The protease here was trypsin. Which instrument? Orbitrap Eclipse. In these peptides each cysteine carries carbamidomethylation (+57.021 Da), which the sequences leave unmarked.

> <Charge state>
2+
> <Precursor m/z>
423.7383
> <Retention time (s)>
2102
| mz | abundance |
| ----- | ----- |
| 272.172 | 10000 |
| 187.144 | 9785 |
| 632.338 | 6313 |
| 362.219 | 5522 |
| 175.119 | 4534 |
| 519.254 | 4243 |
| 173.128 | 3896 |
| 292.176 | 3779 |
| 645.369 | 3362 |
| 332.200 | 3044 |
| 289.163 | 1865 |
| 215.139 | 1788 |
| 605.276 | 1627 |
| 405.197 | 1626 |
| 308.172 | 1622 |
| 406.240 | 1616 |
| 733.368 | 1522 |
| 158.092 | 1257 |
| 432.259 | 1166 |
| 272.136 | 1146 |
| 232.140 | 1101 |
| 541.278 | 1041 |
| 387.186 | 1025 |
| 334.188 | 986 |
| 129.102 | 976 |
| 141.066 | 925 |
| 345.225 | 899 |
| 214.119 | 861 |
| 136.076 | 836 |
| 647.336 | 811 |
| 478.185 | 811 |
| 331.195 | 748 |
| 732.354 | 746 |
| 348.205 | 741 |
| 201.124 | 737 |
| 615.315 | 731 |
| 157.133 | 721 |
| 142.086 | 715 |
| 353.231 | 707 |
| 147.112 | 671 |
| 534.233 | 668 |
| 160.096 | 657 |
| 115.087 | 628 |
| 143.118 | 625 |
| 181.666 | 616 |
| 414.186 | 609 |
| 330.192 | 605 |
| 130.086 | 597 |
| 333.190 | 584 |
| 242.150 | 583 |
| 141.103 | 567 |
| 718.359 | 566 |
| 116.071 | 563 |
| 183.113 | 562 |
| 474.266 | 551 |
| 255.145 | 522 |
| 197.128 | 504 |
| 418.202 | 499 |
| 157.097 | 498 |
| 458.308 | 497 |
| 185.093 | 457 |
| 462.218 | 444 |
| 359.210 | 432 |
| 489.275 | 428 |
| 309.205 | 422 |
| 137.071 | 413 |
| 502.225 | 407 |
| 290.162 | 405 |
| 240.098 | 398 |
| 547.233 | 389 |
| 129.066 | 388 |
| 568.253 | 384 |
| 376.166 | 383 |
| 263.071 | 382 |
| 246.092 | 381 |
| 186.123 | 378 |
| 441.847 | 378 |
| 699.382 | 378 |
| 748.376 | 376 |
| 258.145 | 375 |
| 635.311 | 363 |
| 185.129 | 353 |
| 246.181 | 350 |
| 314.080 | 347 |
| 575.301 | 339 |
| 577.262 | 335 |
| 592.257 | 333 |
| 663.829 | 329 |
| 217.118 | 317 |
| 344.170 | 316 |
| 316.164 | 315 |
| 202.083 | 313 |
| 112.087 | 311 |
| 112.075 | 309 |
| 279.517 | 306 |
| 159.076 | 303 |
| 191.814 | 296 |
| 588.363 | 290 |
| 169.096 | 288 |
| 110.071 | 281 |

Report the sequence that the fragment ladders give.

The neutral mass is 845.462 Da for the 2+ precursor at m/z 423.7383.

y ladder (C-terminus first), start = water + proton (19.018):
y1 175.119: +156.101 = R
y2 289.163: +114.044 = N
y3 418.202: +129.039 = E
y4 519.254: +101.052 = T
y5 632.338: +113.084 = L/I
From the final y ion to the full peptide (MH+): 214.13 = a gap consistent with L/I + T

These singly charged ions give only part of the sequence: <gap 214.13>LTENR. Read L as L or I.

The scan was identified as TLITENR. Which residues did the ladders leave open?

214.13 = TL (calculated 214.132)
The peptide's calculated mass is 845.461 Da.

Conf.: 99%
Assignments: {"187.144": "a2", "632.338": "y5", "175.119": "y1", "519.254": "y4", "289.163": "y2", "215.139": "b2", "158.092": "y1-NH3", "272.136": "y2-NH3", "615.315": "y5-NH3", "197.128": "b2-H2O", "418.202": "y3", "502.225": "y4-NH3", "112.087": "R-NH3 immonium"}